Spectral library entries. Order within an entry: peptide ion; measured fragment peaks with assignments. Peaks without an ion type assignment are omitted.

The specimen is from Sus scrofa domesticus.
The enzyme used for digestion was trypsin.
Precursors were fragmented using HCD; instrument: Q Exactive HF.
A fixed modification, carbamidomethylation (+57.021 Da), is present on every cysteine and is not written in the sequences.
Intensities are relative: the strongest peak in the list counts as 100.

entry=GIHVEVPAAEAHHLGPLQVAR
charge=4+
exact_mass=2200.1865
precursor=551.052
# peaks
101.071 = 10% imm(Q);
102.055 = 9% imm(E);
110.072 = 100% imm(H);
143.118 = 13% a2;
175.119 = 37% y1;
183.149 = 13% int. PL-CO;
201.123 = 25% int. VE-CO;
211.144 = 9% int. PL;
229.118 = 10% int. VE;
251.150 = 15% int. IH;
290.160 = 14% b3-H2O;
308.171 = 42% b3;
345.223 = 23% y3;
366.175 = 9% int. HVE;
366.705 = 11% b7^2;
407.241 = 10% b4;
473.281 = 25% y4;
495.794 = 12% y9^2;
536.282 = 37% b5;
586.366 = 16% y5;
635.350 = 43% b6;
699.882 = 19% y13^2;
735.396 = 16% y14^2;
740.440 = 59% y7;
783.926 = 13% y15^2;
853.523 = 40% y8;
990.580 = 36% y9
END
Assignment confidence: 0.99

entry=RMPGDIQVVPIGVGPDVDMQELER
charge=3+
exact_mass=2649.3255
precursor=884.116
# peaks
175.119 = 23% y1;
183.149 = 40% int. PI-CO;
211.144 = 16% int. PI;
213.086 = 12% int. PD;
229.118 = 17% int. DI;
268.166 = 48% int. PIG;
367.236 = 14% int. VPIG;
399.701 = 23% b7^2;
449.235 = 22% b8^2;
546.288 = 12% y4;
557.251 = 54% b5;
616.281 = 17% y10^2;
670.331 = 11% b6;
674.338 = 14% y5;
798.388 = 60% b7;
805.380 = 33% y6;
827.901 = 12% y15^2;
869.463 = 21% a8;
897.462 = 57% b8;
920.412 = 50% y7;
996.529 = 100% b9;
1019.482 = 27% y8;
1231.559 = 54% y10;
1288.574 = 67% y11;
1334.753 = 16% a13;
1362.760 = 12% b13;
1387.641 = 14% y12;
1444.664 = 23% y13;
1654.798 = 21% y15
END
Assignment confidence: 0.99

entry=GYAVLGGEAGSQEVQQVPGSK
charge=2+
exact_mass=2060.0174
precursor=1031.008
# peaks
136.076 = 5% imm(Y);
147.113 = 8% y1;
193.098 = 4% a2;
216.133 = 4% y2-H2O;
221.092 = 13% b2;
291.167 = 6% y3;
292.129 = 53% b3;
315.130 = 5% int. GGEA;
363.202 = 11% a4;
370.206 = 5% y4-H2O;
388.219 = 100% y4;
391.196 = 17% b4;
487.286 = 12% y5;
726.384 = 5% y7-NH3;
743.403 = 7% y7;
971.513 = 7% y9;
1002.517 = 14% y20^2;
1243.631 = 5% y12
END
Assignment confidence: 0.90

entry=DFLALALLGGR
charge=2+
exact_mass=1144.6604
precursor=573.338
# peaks
235.108 = 100% a2;
263.102 = 78% b2;
376.185 = 48% b3;
402.247 = 27% y4;
515.331 = 37% y5;
586.364 = 80% y6;
699.449 = 67% y7;
770.482 = 76% y8;
883.563 = 27% y9
END
Assignment confidence: 0.99